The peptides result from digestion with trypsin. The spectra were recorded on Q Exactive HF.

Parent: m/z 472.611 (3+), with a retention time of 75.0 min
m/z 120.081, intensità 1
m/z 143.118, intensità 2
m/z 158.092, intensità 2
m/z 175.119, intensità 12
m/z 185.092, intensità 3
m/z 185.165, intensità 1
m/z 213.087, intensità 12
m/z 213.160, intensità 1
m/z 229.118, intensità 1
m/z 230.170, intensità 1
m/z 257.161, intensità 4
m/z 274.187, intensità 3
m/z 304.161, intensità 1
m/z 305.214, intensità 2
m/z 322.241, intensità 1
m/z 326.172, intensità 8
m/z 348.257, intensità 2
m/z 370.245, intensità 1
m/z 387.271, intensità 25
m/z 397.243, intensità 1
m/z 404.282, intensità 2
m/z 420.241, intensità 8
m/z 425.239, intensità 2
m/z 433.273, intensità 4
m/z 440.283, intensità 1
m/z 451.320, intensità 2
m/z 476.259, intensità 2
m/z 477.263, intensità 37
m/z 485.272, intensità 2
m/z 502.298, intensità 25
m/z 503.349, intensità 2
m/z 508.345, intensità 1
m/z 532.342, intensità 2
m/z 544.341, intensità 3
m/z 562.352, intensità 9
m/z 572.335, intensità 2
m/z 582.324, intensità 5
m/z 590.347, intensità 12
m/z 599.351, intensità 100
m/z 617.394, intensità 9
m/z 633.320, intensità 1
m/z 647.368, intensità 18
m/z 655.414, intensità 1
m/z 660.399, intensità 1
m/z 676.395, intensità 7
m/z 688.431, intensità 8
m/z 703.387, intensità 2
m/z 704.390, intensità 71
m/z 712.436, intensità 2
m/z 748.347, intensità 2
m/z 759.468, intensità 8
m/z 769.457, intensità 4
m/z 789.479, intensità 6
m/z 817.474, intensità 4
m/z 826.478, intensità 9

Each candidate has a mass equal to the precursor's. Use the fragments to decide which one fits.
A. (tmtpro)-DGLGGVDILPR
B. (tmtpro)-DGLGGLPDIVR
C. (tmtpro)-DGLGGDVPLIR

B. Matched b and y ions stand at 9 for A, 14 for B and 9 for C.

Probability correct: 99%
Fragment annotation: 175.119 = y1; 274.187 = y2; 387.271 = y3; 502.298 = y4; 599.351 = y5; 712.436 = y6; 769.457 = y7; 826.478 = y8; 420.241 = b1; 477.263 = b2; 590.347 = b3; 647.368 = b4; 704.390 = b5; 817.474 = b6; 158.092 = y1-NH3; 257.161 = y2-NH3; 370.245 = y3-NH3; 485.272 = y4-NH3; 582.324 = y5-NH3; 572.335 = b3-H2O; 562.352 = a3; 676.395 = a5; 789.479 = a6; 185.092 = internal-PD-CO; 185.165 = internal-IV-CO; 213.087 = internal-PD; 213.160 = internal-IV; 229.118 = internal-DI; 326.172 = internal-LPD; 425.239 = internal-PDIV; 305.214 = cleaved tag